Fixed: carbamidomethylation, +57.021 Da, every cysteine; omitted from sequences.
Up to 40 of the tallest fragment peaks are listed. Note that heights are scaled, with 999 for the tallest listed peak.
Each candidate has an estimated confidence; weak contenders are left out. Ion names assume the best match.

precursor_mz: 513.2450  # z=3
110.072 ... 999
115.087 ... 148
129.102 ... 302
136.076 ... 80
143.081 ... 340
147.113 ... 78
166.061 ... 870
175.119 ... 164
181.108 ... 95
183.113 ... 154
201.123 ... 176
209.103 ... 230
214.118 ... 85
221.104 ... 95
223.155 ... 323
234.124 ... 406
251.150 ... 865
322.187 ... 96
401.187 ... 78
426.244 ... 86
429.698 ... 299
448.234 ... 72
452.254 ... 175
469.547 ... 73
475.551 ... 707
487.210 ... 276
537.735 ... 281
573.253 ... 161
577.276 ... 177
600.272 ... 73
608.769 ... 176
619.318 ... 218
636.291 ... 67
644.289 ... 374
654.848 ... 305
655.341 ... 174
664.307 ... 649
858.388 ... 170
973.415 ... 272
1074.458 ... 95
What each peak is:
ion	m/z
y1 +R	175.119
y3 +CL	448.234
y4 +E	577.276
y5 +S	664.307
y6²⁺ +H	401.187
y7 +G	858.388
y7²⁺	429.698
y8 +N[Deamidated]	973.415
y8²⁺	487.210
y9 +T	1074.458
y9²⁺	537.735
y10²⁺ +A	573.253
y11²⁺ +A	608.769
y12²⁺ +A	644.289
y13³⁺ +H	475.551
b2 +IH	251.150
b3 +A	322.187
a2	223.155
internal-AA-CO	115.087
internal-AA	143.081
internal-HA-CO	181.108
internal-HA	209.103
internal-AAA	214.118
H immonium	110.072
Sequence: IHAAATN[Deamidated]GHSECLR
Assignment confidence: 99%
Calculated monoisotopic mass: 1536.7103 Da
Mass error: +1.8 ppm
Cleavages seen: 12 of 13
Protein match: Serine/threonine-protein phosphatase 6 regulatory ankyrin repeat subunit A (ANKRD28, O15084)
Order taken from the database: C12-L13

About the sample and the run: Species: Homo sapiens. Tandem mass spectra were obtained by HCD.